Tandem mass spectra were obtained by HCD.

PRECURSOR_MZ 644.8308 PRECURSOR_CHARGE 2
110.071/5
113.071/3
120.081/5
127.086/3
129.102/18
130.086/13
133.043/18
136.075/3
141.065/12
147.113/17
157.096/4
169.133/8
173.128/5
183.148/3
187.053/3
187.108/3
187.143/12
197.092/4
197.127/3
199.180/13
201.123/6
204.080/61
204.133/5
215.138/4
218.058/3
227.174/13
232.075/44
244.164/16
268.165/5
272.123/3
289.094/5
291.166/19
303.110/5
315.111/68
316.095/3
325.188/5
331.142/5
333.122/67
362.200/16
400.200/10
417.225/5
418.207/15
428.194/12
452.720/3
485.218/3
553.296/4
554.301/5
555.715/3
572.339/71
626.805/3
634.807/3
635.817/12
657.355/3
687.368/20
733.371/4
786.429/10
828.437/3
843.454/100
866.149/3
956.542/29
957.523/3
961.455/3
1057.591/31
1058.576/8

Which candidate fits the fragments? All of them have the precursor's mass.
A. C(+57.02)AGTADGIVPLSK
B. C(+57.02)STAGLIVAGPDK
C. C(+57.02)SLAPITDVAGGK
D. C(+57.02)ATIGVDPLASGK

Chosen: D (C(+57.02)ATIGVDPLASGK).

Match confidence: 99%
Fragment matches: 129.102 y1-H2O+, 130.086 y1-NH3+, 133.043 a1+, 147.113 y1+, 157.096 internal-GV, 187.108 y2-NH3+, 187.143 internal-TI-CO, 197.127 internal-TI-H2O, 204.080 a2+, 204.133 y2+, 215.138 internal-TI, 232.075 b2+, 272.123 internal-GVD, 291.166 y3+, 315.111 b3-H2O+, 333.122 b3+, 362.200 y4+, 428.194 b4-H2O+, 485.218 b5-H2O+, 572.339 y6+, 635.817 p-H2O++, 687.368 y7+, 786.429 y8+, 843.454 y9+, 956.542 y10+, 1057.591 y11+